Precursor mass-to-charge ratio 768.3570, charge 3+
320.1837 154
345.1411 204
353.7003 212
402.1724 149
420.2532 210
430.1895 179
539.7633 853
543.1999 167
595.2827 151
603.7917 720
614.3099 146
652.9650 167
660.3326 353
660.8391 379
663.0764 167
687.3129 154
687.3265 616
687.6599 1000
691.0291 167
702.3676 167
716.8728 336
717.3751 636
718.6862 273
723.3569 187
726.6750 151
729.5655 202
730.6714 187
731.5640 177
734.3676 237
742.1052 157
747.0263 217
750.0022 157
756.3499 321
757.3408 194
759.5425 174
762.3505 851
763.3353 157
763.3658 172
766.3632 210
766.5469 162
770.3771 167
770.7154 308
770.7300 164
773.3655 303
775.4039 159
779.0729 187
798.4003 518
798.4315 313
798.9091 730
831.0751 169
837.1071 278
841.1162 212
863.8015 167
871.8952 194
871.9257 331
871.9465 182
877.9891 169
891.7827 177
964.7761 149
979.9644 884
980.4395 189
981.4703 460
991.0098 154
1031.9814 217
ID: GGETSEM(+15.99)YLIQPEDSSKPYR [0.90]
Mods: oxidation on M7
Precursor mass error: +3.0 ppm
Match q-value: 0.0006
Organism: Bos taurus
Termini: one end was not made by the enzyme
Residues the ladder does not order: G1-E3, S5-E6, E13-R20
Peak annotations: b4 345.1411, y9^2 539.7633, b6-18 543.1999, y10-17^2 595.2827, y10^2 603.7917, y11^2 660.3326, y11^2 13C 660.8391, y17^3 687.3265, y17^3 13C 687.6599, y12^2 716.8728, precursor-64^3 747.0263, precursor-18^3 762.3505, y13^2 798.4003, y13^2 13C 798.9091, y14^2 871.9257, y16^2 979.9644, y8 981.4703

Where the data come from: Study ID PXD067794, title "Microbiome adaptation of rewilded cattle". The sample was sourced from Bos taurus. Protein cleavage by trypsin. Acquisition was done on timsTOF Pro.